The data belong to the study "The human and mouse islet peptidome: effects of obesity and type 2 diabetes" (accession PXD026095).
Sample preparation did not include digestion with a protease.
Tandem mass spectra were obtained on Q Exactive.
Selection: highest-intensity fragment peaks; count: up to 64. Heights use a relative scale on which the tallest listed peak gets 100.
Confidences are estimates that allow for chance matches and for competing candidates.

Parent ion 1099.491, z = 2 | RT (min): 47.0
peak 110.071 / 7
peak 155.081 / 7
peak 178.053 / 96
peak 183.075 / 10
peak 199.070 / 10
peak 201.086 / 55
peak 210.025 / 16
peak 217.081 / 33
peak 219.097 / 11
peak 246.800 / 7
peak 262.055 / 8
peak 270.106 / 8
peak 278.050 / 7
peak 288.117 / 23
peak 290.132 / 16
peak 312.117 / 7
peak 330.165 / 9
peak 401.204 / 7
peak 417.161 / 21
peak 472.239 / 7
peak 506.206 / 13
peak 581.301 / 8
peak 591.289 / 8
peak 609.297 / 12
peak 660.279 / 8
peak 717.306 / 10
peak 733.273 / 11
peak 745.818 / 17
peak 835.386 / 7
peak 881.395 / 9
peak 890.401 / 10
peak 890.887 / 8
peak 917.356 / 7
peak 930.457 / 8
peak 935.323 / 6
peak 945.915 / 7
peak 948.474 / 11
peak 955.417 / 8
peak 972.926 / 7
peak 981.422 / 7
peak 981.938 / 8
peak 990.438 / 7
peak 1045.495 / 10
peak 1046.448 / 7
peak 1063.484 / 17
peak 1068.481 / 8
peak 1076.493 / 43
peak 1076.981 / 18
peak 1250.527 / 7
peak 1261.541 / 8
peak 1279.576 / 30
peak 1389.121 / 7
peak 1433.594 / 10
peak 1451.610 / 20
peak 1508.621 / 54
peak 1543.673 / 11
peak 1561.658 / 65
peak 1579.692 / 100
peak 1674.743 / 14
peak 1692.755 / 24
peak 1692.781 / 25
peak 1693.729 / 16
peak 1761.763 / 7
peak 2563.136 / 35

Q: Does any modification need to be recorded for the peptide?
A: The answer is no.

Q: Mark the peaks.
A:
219.097,y2
290.132,y3
506.206,y5
472.239,b4
609.297,b5
835.386,b7
948.474,b8
1279.576,b11
1451.610,b13
1508.621,b14
1579.692,b15
1692.781,b16
890.401,b17 2+
990.438,b19 2+
201.086,y2-H2O
591.289,b5-H2O
930.457,b8-H2O
1045.495,b9-H2O
660.279,b12-NH3 2+
1433.594,b13-H2O
717.306,b13-H2O 2+
745.818,b14-H2O 2+
1561.658,b15-H2O
1674.743,b16-H2O
1761.763,b17-H2O
881.395,b17-H2O 2+
945.915,b18-H2O 2+
981.422,b19-H2O 2+
981.938,b19-NH3 2+
1046.448,b20-NH3 2+
581.301,a5
199.070,internal-DT-H2O
217.081,internal-DT
270.106,internal-SEA-H2O
288.117,internal-SEA
330.165,internal-LDT
401.204,internal-ALSE
417.161,internal-SEAE
110.071,imm(H)

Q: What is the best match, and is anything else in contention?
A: ELQTHPELDTDGDGALSEAEA - 99%